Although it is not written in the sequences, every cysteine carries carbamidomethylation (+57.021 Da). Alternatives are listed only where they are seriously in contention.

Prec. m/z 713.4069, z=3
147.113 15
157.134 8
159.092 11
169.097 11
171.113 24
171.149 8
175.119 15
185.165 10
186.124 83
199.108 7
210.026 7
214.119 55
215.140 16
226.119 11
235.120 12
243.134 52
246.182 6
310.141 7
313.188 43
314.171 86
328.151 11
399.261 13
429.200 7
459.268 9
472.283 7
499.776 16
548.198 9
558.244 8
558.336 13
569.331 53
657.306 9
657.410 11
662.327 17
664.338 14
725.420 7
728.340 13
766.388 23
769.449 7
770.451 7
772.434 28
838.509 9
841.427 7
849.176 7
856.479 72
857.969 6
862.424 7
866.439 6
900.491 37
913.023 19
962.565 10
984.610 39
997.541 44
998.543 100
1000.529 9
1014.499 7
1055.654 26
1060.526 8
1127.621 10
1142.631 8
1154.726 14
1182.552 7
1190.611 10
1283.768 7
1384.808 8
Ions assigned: 147.113 -> y1; 186.124 -> a2; 214.119 -> b2; 310.141 -> int PTE-H2O; 313.188 -> b3; 328.151 -> int PTE; 429.200 -> int PTET; 558.244 -> int PTETE; 657.306 -> int PTETEV; 856.479 -> y16²⁺; 913.023 -> y17²⁺; 962.565 -> y18²⁺; 984.610 -> y9; 1055.654 -> y10; 1154.726 -> y11; 1283.768 -> y12; 1384.808 -> y13
Peptide call: NVVLPTETEVAPAKDVTLLK isolated at M+1 [90%]
Modifications: none | Elemental formula: C96H165N23O31 | Calculated monoisotopic mass: 2136.2042 Da | Protein: Microtubule-associated protein 4 (MAP4, P27816) | Measured neutral mass: 2137.199 Da (M+1 peak) | Order taken from the database: N1-V2, P5-E7, P12-L19

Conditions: Origin (species): Homo sapiens. Sample conditions: material: lung tissue; clinical group: adjacent non-malignant lung tissue; method: nanoLC-MS/MS, Q Exactive Plus, data-dependent, label-free. Enzymatic digestion was performed using trypsin. Fragmentation = HCD.